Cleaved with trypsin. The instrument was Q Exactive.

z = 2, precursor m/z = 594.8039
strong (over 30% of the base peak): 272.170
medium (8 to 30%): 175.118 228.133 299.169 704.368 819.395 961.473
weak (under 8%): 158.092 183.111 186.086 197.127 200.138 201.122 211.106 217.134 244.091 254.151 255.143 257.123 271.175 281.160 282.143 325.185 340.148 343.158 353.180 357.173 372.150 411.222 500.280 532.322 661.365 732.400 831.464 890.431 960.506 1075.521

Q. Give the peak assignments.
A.
175.118  y1
272.170  y2
500.280  y4
704.368  y6
819.395  y7
890.431  y8
961.473  y9
228.133  b2
299.169  b3
158.092  y1-NH3
255.143  y2-NH3
211.106  b2-NH3
281.160  b3-H2O
282.143  b3-NH3
353.180  b4-NH3
200.138  a2
271.175  a3
186.086  int. NA
244.091  int. ADG
257.123  int. NAA
372.150  int. NAAD

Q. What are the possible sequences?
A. INAADGFLDPR
Probability: 0.99

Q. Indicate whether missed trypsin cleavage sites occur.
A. The peptide contains none.

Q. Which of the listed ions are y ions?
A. y1, y2, y4, y6, y7, y8 and y9.